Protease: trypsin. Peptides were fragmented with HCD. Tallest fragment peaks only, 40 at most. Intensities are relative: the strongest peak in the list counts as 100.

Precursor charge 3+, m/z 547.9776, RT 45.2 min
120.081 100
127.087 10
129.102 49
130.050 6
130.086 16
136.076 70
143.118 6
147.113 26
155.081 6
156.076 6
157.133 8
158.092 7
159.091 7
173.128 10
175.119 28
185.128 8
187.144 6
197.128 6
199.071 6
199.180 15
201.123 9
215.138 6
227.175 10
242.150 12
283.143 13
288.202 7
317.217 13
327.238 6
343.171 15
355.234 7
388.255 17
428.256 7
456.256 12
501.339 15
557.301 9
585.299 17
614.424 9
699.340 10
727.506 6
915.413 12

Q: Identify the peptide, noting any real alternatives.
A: RGEIENSELIIAGLK, probability 0.99

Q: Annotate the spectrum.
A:
y1 +K	147.113
y3 +GL	317.217
y4 +A	388.255
y5 +I	501.339
y6 +I	614.424
y7 +L	727.506
b3 +RGE	343.171
b4 +I	456.256
b5 +E	585.299
b6 +N	699.340
b8 +SE	915.413
y1-H2O	129.102
y1-NH3	130.086
a5	557.301
int IAG	242.150
int IIAG	355.234

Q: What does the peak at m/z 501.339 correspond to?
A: The peak at m/z 501.339 comes from y5, that is, the last 5 residues (IAGLK), charge 1+.